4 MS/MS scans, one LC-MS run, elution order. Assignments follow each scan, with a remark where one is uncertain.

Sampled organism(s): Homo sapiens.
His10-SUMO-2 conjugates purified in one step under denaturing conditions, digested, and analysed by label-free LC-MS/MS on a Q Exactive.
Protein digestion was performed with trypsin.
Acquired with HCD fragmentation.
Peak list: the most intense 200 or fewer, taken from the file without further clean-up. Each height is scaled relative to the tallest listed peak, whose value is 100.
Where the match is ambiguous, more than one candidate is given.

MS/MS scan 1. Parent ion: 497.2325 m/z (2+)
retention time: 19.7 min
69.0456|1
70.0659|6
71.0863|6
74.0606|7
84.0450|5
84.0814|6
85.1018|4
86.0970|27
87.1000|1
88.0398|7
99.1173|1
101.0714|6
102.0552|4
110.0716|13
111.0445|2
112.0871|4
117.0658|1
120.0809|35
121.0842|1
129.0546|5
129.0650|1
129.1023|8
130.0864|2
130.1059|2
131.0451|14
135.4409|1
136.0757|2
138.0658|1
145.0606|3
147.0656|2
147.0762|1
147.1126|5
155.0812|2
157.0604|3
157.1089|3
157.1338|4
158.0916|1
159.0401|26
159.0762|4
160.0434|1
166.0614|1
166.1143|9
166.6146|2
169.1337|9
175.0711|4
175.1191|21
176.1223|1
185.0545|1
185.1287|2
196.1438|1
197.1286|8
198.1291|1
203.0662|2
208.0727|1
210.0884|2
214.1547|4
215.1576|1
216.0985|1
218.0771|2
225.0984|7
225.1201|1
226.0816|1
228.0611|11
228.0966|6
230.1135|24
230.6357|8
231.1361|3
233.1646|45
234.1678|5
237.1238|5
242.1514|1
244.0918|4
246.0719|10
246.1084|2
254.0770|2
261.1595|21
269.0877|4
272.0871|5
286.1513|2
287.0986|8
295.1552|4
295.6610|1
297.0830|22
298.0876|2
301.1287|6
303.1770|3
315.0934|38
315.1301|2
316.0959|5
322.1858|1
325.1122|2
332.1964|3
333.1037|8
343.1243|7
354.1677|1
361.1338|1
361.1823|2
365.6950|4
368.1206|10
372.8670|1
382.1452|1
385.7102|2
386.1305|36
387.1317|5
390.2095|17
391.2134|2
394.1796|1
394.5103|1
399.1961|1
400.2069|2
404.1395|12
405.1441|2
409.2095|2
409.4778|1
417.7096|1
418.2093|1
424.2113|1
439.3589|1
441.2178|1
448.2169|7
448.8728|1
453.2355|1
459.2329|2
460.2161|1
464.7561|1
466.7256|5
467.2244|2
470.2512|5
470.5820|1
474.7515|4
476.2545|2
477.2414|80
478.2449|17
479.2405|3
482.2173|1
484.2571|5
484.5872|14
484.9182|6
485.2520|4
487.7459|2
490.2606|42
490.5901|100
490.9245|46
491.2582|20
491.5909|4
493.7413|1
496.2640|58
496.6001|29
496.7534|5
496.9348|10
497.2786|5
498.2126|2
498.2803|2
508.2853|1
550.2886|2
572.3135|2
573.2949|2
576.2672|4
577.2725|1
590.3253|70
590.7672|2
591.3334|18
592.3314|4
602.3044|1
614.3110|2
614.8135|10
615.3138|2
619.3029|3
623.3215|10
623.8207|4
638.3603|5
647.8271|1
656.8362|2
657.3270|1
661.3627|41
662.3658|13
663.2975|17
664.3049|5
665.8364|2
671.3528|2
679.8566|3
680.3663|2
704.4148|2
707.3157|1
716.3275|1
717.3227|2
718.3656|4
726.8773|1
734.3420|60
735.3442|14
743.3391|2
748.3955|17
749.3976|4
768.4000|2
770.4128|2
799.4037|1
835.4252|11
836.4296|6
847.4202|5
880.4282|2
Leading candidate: [Carbamyl]-DSSALSSQR [near certain, 99%]
Annotated peaks:
Q-NH3 immonium: 84.05
L/I immonium: 86.10
L/I immonium M+1: 87.10
D immonium: 88.04
Q immonium: 101.07
R-NH3 immonium: 112.09
a1+: 131.05
y1-H2O+: 157.11
y1-NH3+: 158.09
b1+: 159.04
b1+ M+1: 160.04
y1+: 175.12
y1+ M+1: 176.12
a2+: 218.08
b2-H2O+: 228.06
internal SSA-H2O: 228.10
b2+: 246.07
internal SSA: 246.11
y2-NH3+: 286.15
y2+: 303.18
b3-H2O+: 315.09
b3-H2O+ M+1: 316.10
b3+: 333.10
y7-H2O++: 365.70
b4-H2O+: 386.13
b4-H2O+ M+1: 387.13
y3+: 390.21
y3+ M+1: 391.21
b4+: 404.14
b4+ M+1: 405.14
y8-H2O++: 409.21
y4-H2O+: 459.23
y4-NH3+: 460.22
y4+: 477.24
y4+ M+1: 478.24
y5-H2O+: 572.31
y5-NH3+: 573.29
y5+: 590.33
y5+ M+1: 591.33
y5+ M+2: 592.33
y6+: 661.36
y6+ M+1: 662.37
y7+: 748.40
y7+ M+1: 749.40
y8+: 835.43
y8+ M+1: 836.43
Another precursor seems to contribute: FLASQSADR (2+), giving b2+ 261.16, b3+ 332.20, y3+ 361.18, y4+ 448.22, y7+ 734.34

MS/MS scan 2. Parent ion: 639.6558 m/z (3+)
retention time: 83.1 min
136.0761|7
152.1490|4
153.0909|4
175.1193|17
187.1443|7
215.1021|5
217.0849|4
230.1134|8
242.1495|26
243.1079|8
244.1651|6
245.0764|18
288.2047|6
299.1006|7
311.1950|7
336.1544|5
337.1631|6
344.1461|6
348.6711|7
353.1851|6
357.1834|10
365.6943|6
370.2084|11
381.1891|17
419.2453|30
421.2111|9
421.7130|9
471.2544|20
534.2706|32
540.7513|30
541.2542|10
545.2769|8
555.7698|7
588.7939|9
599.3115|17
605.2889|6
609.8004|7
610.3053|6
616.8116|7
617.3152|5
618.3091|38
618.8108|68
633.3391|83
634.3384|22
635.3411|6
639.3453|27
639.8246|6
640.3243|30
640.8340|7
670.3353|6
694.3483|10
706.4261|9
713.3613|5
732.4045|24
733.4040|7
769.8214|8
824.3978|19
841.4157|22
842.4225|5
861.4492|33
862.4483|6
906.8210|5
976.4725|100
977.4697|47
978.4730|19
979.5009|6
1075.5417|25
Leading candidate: LQQTQNQVDEVVDIMR picked at isotope +1 [very likely, 90%]
Annotated peaks:
y1+: 175.12
internal VD: 215.10
internal QT: 230.11
b2+: 242.15
internal QN: 243.11
internal DE: 245.08
internal VDE: 344.15
b3-NH3+: 353.19
b3+: 370.21
y3+: 419.25
b4+: 471.25
y4+: 534.27
b5+: 599.31
y5+: 633.34
y5+ M+1: 634.34
y5+ M+2: 635.34
b6+: 713.36
y6+: 732.40
y6+ M+1: 733.40
b7-NH3+: 824.40
b7+: 841.42
b7+ M+1: 842.42
y7+: 861.45
y7+ M+1: 862.45
y8+: 976.47
y8+ M+1: 977.47
y8+ M+2: 978.47
y9+: 1075.54

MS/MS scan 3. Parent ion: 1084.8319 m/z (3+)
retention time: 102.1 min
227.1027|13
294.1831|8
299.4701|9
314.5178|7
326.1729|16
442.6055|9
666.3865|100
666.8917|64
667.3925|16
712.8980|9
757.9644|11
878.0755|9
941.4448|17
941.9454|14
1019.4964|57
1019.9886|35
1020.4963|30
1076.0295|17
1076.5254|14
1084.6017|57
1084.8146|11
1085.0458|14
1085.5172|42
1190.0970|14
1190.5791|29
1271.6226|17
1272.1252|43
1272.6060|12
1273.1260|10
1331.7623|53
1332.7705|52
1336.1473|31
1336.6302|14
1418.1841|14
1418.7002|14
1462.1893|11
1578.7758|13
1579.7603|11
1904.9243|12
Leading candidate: DSESYEYDLIGVTVHTGTADGGHYYSFIR [toss-up, 60%]
Annotated peaks:
y17++: 941.44
y17++ M+1: 941.95
y19++: 1019.50
y20++: 1076.03
y20++ M+1: 1076.53
y22++: 1190.10
y23++: 1271.62
y23++ M+1: 1272.13
y24++: 1336.15

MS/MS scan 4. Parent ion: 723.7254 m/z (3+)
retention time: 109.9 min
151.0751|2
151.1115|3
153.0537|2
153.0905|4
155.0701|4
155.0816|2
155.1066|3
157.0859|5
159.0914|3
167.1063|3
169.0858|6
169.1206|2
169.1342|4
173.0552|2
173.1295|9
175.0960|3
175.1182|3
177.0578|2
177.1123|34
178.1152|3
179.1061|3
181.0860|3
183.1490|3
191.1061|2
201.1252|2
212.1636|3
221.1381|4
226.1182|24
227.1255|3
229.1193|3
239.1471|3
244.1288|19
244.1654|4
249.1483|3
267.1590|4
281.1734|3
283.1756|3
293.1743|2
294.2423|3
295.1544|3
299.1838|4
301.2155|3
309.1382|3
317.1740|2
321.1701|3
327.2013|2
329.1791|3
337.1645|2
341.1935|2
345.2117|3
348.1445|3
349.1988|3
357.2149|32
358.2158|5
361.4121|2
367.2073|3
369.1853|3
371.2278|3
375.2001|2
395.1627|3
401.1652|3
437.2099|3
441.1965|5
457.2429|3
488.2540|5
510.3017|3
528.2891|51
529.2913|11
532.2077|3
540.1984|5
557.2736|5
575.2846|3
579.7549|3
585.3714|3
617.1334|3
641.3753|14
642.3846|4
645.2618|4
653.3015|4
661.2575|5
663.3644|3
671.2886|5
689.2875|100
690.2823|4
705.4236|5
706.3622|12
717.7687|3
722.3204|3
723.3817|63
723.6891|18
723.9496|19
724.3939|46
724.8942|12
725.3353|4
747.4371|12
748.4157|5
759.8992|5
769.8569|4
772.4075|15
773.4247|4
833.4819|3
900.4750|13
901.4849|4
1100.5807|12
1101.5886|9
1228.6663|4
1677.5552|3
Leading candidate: [Carbamyl]-SLLMSVGPIQSLQMLPQQR [near certain, 99%]
Annotated peaks:
y1+: 175.12
b2-H2O+: 226.12
b2+: 244.13
b3+: 357.21
internal LLM: 358.22
internal QSLQ: 457.24
b4+: 488.25
y4+: 528.29
y4+ M+1: 529.29
b5-H2O+: 557.27
b5+: 575.28
y5+: 641.38
y5+ M+1: 642.38
y13++: 748.42
y6+: 772.41
y7+: 900.48
y7+ M+1: 901.48
y9+: 1100.58
y9+ M+1: 1101.59
y10+: 1228.67